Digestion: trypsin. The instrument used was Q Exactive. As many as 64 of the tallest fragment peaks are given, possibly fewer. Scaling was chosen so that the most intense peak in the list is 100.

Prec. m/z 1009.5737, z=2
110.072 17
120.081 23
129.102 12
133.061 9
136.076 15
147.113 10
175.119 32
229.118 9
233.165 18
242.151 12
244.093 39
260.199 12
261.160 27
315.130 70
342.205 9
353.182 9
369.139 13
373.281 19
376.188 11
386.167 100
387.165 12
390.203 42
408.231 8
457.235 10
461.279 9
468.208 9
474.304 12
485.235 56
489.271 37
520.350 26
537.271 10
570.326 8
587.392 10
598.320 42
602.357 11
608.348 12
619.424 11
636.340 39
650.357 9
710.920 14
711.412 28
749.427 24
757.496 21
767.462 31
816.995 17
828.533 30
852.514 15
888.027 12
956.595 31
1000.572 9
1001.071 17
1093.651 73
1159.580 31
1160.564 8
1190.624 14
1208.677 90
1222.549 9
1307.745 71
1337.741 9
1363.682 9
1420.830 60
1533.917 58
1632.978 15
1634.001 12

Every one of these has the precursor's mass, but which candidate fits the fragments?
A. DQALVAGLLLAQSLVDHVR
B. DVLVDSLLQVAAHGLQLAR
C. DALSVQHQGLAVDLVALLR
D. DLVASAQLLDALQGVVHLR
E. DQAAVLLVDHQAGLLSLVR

Answer: E
Count of matched b and y ions: 8 for A, 1 for B, 1 for C, 2 for D and 24 for E.

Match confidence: near certain
Peak assignments:
m/z 175.119: y(1)
m/z 474.304: y(4)
m/z 587.392: y(5)
m/z 757.496: y(7)
m/z 828.533: y(8)
m/z 956.595: y(9)
m/z 1093.651: y(10)
m/z 1208.677: y(11)
m/z 1307.745: y(12)
m/z 1420.830: y(13)
m/z 710.920: y(13)(2+)
m/z 1533.917: y(14)
m/z 767.462: y(14)(2+)
m/z 1632.978: y(15)
m/z 816.995: y(15)(2+)
m/z 852.514: y(16)(2+)
m/z 888.027: y(17)(2+)
m/z 244.093: b(2)
m/z 315.130: b(3)
m/z 386.167: b(4)
m/z 485.235: b(5)
m/z 598.320: b(6)
m/z 711.412: b(7)
m/z 1190.624: b(11)
m/z 369.139: b(4)-NH3
m/z 468.208: b(5)-NH3
m/z 570.326: a(6)
m/z 1000.572: p-H2O(2+)
m/z 1001.071: p-NH3(2+)
m/z 242.151: internal-AAV
m/z 110.072: imm H